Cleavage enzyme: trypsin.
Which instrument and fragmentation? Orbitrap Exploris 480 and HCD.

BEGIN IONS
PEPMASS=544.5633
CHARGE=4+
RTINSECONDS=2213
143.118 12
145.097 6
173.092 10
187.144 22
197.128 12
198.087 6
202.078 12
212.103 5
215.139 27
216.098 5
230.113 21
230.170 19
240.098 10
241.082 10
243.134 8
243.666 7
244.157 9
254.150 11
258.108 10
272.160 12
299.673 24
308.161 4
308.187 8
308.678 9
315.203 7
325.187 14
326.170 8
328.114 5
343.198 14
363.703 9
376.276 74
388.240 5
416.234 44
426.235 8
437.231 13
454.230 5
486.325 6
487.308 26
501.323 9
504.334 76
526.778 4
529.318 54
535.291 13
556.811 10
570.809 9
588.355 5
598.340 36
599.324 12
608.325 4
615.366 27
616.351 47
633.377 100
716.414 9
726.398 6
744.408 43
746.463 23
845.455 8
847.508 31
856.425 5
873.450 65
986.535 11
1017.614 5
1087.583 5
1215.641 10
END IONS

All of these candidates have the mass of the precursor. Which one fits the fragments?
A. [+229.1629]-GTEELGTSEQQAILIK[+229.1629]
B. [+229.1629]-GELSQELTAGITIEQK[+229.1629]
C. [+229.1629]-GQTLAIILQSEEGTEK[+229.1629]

B, peptide [+229.1629]-GELSQELTAGITIEQK[+229.1629].

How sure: near certain
Matched peaks:
  376.276 y1
  504.334 y2
  633.377 y3
  746.463 y4
  847.508 y5
  1017.614 y7
  716.414 y11^2+
  416.234 b2
  529.318 b3
  616.351 b4
  744.408 b5
  873.450 b6
  986.535 b7
  1087.583 b8
  1215.641 b10
  486.325 y2-H2O
  487.308 y2-NH3
  244.157 y2-NH3^2+
  615.366 y3-H2O
  308.187 y3-H2O^2+
  308.678 y3-NH3^2+
  598.340 b4-H2O
  726.398 b5-H2O
  856.425 b6-NH3
  388.240 a2
  501.323 a3
  588.355 a4
  845.455 a6
  145.097 TA-CO internal
  173.092 TA internal
  187.144 LT-CO internal
  197.128 LT-H2O internal
  198.087 SQ-H2O internal
  212.103 TAG-H2O internal
  215.139 LT internal
  216.098 SQ internal
  230.113 TAG internal
  240.098 QE-H2O internal
  243.134 EL internal
  254.150 GIT-H2O internal
  258.108 QE internal
  272.160 GIT internal
  343.198 LTAG internal
  230.170 whole tag